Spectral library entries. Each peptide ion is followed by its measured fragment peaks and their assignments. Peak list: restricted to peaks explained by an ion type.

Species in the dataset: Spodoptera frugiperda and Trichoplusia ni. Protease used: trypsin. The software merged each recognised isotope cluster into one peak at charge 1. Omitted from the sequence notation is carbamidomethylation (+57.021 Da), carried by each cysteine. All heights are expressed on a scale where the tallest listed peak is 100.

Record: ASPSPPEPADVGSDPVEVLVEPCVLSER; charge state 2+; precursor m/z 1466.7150
157.097	5	int. VG
167.082	9	int. SP-H2O
169.097	3	int. PA
175.119	14	y1
185.092	10	int. SP
195.113	6	int. PP
227.102	6	int. PE
238.119	5	b3-H2O
256.129	6	b3
284.124	7	int. PAD
324.155	54	int. PPE
383.193	4	int. PADV
391.193	8	y3
422.206	3	b5-H2O
440.215	4	b5
492.247	8	int. PPEPA
504.277	8	y4
508.240	11	int. PSPPE
607.273	37	int. PPEPAD
648.302	5	b7-H2O
666.310	6	b7
763.367	5	b8
843.401	5	y7-NH3
860.429	100	y7
971.458	5	y8-H2O
989.471	46	y8
1048.492	4	b11
1088.540	20	y9
1201.625	32	y10
1289.563	3	b14-H2O
1300.693	15	y11
1625.858	69	y14
1884.938	20	y17
2267.127	17	y21
2493.217	6	y23
2572.269	8	y24-H2O
Estimated probability: 99%